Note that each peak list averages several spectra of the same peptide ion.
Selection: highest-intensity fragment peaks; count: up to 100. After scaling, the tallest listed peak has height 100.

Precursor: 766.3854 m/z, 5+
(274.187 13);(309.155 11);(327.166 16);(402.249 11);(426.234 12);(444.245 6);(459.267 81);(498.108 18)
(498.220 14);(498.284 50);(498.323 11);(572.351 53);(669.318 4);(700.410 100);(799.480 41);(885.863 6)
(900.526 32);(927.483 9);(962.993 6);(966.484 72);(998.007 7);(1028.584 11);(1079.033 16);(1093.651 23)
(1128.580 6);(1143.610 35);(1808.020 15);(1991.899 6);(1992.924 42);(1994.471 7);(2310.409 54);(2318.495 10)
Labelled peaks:
274.187,y(2)
402.249,y(3)
459.267,y(4)
572.351,y(5)
700.410,y(6)
799.480,y(7)
900.526,y(8)
1028.584,y(9)
1143.610,y(10)
444.245,b(5)
1079.033,b(22) 2+
327.166,b(4)-H2O
426.234,b(5)-H2O
Peptide call: AATTVN(deam)GGTVHFKGEVVNAAC(cam)AVDAGSVDQTVQLGQVR
Est. probability: 0.70
Alternatives: AATTVNGGTVHFKGEVVN(deam)AAC(cam)AVDAGSVDQTVQLGQVR, 0.20
Protein match: Type-1 fimbrial protein, A chain (fimA, P04128)
Position in protein: 24-61
Taxon: Escherichia coli

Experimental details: The sample was prepared from Escherichia coli. How were the ions fragmented? By HCD.